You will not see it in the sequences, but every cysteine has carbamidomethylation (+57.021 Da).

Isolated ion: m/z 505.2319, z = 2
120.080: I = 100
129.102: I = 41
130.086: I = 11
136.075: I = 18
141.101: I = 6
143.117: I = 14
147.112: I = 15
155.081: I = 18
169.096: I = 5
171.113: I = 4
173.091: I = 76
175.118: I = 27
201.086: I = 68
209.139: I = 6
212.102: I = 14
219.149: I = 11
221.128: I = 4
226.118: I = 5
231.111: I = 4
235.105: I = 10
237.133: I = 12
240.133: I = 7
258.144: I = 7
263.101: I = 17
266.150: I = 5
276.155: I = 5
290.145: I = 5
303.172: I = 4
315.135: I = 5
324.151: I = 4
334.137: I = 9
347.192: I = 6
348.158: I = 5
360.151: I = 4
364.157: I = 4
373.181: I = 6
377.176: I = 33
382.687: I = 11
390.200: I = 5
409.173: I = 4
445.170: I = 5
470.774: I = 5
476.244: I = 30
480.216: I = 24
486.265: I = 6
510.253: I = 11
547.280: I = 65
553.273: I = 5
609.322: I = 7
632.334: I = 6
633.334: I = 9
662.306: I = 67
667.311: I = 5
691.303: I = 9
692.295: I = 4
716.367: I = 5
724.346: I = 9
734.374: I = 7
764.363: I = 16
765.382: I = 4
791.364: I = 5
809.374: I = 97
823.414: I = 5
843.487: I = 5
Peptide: AEFDAVSDR
Confidence: 99%
Other contenders: none close
Elemental formula: C42H64N12O17
Calculated monoisotopic mass: 1008.4512 Da
Precursor mass error: -2.0 ppm
Bond coverage: 7 of 8
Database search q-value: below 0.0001
Measured neutral mass: 1008.449 Da
Peak identities:
* 175.118 = y(1)
* 290.145 = y(2)
* 377.176 = y(3)
* 476.244 = y(4)
* 547.280 = y(5)
* 662.306 = y(6)
* 809.374 = y(7)
* 201.086 = b(2)
* 360.151 = y(3)-NH3
* 791.364 = y(7)-H2O
* 445.170 = b(4)-H2O
* 173.091 = a(2)
* 143.117 = internal AV-CO
* 171.113 = internal AV
* 235.105 = internal FD-CO
* 240.133 = internal AVS-H2O
* 258.144 = internal AVS
* 263.101 = internal FD
* 334.137 = internal FDA
* 120.080 = immonium F

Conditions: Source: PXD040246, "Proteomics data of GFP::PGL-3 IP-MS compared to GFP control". The sample comes from Caenorhabditis elegans. Recorded for this sample: material: embryos; treatment: heat stress (26 °C); extract: GFP-Trap immunoprecipitation. Digestion protease: trypsin. Peptides were fragmented with HCD and the spectra were recorded on Orbitrap Exploris 480.